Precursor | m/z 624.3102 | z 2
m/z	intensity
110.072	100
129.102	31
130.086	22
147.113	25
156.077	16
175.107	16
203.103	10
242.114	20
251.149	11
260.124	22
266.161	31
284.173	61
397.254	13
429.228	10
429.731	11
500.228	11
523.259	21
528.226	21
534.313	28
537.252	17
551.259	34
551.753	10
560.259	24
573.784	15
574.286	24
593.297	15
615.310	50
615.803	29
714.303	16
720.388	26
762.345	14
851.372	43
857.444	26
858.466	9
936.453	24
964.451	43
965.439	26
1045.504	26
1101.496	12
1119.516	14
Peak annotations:
147.11,y_1
284.17,y_2
397.25,y_3
534.31,y_4
720.39,y_5
857.44,y_6
429.23,y_6++
1045.50,y_8
523.26,y_8++
573.78,y_9++
203.10,b_2
260.12,b_3
528.23,b_5
714.30,b_6
851.37,b_7
964.45,b_8
1101.50,b_9
551.26,b_9++
129.10,y_1-H2O
130.09,y_1-NH3
266.16,y_2-H2O
242.11,b_3-H2O
175.11,a_2
500.23,a_5
936.45,a_8
615.31,parent-H2O++
615.80,parent-NH3++
251.15,int HI
574.29,int HWHI
110.07,imm(H)
Candidates:
  TTGMHWHIHK - 99%
Precursor error: +2.3 ppm
Explained intensity: 84%

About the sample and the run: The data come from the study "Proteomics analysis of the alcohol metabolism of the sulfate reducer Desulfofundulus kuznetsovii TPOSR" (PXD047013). The material is from Desulfofundulus sp. TPOSR. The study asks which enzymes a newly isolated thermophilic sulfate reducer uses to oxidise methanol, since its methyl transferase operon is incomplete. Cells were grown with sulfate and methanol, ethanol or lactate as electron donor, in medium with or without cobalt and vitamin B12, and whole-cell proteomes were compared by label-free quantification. Sample details: strain: TPOSR (DSM 110707); genome: GCF_011393055.1; material: cells; treatment: lactate (20 mM) as electron donor; time: mid-exponential phase. Digest: trypsin. Data were collected with HCD fragmentation on Orbitrap Exploris 480.